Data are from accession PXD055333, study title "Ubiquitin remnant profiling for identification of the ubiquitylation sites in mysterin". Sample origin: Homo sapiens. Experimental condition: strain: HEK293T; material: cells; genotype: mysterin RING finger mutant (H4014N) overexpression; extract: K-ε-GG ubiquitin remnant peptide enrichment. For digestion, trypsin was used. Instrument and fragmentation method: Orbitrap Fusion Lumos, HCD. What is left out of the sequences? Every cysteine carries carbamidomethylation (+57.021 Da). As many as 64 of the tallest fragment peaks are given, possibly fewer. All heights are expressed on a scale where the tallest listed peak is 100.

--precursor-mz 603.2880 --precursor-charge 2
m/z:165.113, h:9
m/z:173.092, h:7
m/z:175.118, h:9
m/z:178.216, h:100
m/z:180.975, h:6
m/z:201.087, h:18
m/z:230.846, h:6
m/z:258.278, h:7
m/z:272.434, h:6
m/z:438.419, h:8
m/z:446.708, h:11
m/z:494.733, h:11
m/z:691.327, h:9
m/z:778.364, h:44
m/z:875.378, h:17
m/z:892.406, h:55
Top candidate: EALNSCNK[GG]R
Chance of being right: 99%
Formula: C46H80N18O18S | Monoisotopic mass: 1204.5619 Da | Error: -0.3 ppm | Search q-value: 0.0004 | Source protein: Nucleolin (NCL, P19338) | Taxon: Homo sapiens | Observed mass: 1204.561 Da
Ion assignments: y1 175.118 | y4 691.327 | y5 778.364 | y6 892.406 | y6++ 446.708 | b2 201.087 | y6-NH3 875.378 | y7-NH3++ 494.733 | a2 173.092